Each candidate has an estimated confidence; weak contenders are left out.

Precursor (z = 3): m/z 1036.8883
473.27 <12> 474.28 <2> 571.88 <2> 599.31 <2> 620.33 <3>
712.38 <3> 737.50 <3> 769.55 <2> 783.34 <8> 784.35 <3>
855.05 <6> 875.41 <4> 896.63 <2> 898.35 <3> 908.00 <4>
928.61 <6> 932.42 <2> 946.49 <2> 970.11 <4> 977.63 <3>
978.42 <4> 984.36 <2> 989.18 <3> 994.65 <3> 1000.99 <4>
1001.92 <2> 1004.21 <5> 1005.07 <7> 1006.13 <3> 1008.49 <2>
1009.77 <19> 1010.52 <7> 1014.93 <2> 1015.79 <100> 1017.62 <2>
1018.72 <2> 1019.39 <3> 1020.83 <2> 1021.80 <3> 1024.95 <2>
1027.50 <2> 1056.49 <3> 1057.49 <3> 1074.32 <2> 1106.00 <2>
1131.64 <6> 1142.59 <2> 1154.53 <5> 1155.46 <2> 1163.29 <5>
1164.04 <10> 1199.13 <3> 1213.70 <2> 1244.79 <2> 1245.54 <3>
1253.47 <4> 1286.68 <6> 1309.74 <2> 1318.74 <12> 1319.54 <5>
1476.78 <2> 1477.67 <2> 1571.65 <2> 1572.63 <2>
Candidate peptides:
1. (tmt)-AIANLYGPLMALNHM(ox)VQQDYFPK(tmt): 0.90
2. (tmt)-AIANLYGPLM(ox)ALNHMVQQDYFPK(tmt): 0.05
The fragments leave the site open.
PTMs: a TMT 6/10/11-plex tag on the N-terminus, oxidation on M15 and a TMT 6/10/11-plex tag on K23; Molecular formula: C137[13C]8H224N32[15N]2O37S2; Calculated mass: 3107.6342 Da; Error: +2.8 ppm; Explained intensity: 27%; Bonds covered: 12 of 22; Protein: Ran GTPase-activating protein 1 (RANGAP1, P46060); Location: 531-553; Neutral mass: 3107.643 Da
Ion assignments for the leading candidate: y2 473.27, b21++ 1318.74, b19++ 1164.04, y4 783.34, b14++ 855.05, b15++ 928.61, y7 1154.53, b6 875.41, y3 620.33, y5 898.35, y4 isotope 784.35, b5 712.38, y18++ 1199.13, y7 isotope 1155.46, b18++ 1106.00, b7 932.42, y2 isotope 474.28, y6-H2O 1008.49, b9 1142.59, b4 599.31

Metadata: The sample material stems from Homo sapiens. Proteomes of 54 non-small cell lung cancer cell lines, classed by measured migration speed, were profiled to find genes whose expression differs between fast- and slow-migrating cells. Cell lines were multiplexed with TMT10plex together with a pooled reference, and each plex was fractionated before LC-MS. The proteins had been digested by trypsin. Setup: Orbitrap Fusion Lumos, CID. Fragment masses are of low resolution, good to about 0.5 m/z.